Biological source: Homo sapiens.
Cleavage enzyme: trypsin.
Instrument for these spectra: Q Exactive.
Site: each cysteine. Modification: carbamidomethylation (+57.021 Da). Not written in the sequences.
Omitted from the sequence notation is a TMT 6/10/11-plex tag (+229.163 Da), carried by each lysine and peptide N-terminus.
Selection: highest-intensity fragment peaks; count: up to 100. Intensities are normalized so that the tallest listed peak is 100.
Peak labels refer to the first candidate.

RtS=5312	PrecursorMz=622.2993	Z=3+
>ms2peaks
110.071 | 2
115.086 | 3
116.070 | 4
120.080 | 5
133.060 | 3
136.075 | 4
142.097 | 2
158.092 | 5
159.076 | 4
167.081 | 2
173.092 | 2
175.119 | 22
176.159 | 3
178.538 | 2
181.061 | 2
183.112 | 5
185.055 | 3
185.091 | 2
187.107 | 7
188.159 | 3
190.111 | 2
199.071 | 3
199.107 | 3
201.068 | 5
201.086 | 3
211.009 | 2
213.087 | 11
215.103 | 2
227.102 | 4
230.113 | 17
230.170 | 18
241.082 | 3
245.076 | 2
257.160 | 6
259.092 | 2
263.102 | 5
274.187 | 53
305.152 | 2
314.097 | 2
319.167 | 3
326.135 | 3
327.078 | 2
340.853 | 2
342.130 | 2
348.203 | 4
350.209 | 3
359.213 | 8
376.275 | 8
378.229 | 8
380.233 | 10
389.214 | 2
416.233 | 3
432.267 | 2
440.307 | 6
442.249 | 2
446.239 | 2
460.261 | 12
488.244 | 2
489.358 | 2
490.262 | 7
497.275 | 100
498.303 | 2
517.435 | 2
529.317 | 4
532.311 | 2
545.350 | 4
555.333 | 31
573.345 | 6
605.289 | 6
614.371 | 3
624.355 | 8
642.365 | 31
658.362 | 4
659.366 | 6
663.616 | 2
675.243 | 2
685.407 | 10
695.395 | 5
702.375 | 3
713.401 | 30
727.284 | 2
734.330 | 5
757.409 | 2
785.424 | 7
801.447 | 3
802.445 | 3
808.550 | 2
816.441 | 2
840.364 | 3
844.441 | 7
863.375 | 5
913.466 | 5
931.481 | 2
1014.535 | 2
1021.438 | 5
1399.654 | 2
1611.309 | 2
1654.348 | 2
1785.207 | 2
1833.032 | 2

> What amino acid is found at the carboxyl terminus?
R (arginine).

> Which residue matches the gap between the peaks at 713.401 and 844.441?
Here the gap is 131.040, a match for methionine (M) with its residue mass of 131.040.

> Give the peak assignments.
y1 +R 175.119, y2 +V 274.187, y3 +D 389.214, y4 +T 490.262, y5 +D 605.289, y6 +E 734.330, y7 +E 863.375, y9 +SA 1021.438, b2 +PL 440.307, b3 +D 555.333, b4 +S 642.365, b5 +A 713.401, b6 +M 844.441, b7 +S 931.481, y1-17 158.092, y2-17 257.160, b4-18 624.355, b5-18 695.395, b7-18 913.466, a4 614.371, a5 685.407, tag ion 230.170

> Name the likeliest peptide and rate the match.
PLDSAMSAEEDTDVR [very high, 99%]